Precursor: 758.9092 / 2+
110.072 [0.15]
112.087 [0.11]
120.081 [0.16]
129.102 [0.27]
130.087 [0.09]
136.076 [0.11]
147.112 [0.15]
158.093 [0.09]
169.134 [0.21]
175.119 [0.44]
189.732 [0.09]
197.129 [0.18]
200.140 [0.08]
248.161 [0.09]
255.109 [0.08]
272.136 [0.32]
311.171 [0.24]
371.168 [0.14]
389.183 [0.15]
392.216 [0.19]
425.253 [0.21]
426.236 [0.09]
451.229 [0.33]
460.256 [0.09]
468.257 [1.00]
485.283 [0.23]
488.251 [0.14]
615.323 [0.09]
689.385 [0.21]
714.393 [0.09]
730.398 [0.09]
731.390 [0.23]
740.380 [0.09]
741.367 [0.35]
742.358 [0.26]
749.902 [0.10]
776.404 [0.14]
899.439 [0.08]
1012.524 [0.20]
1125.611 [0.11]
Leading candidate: CATRQEPLLIGSTK
Reliability: 0.90
Mods: none; Chemical formula: C64H113N19O21S; Theoretical neutral mass: 1515.8079 Da; Matched intensity: 19%; Bonds covered: 5 of 13; Protein match: Fatty acid synthase (FASN, P49327); Measured neutral mass: 1515.804 Da
Assigned peaks: 147.112 = y1+, 248.161 = y2+, 392.216 = y4+, 899.439 = b8+, 1012.524 = b9+, 1125.611 = b10+, 129.102 = y1-H2O+, 130.087 = y1-NH3+, 749.902 = precursor-H2O++, 112.087 = Imm-R-NH3

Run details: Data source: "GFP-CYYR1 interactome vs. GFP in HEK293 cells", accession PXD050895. The sample derives from Homo sapiens. Sample details: strain: HEK293; material: cell lysate; extract: GFP-Trap affinity pull-down. Enzymatic digestion was performed using trypsin. Which instrument and fragmentation? Q Exactive HF-X and HCD.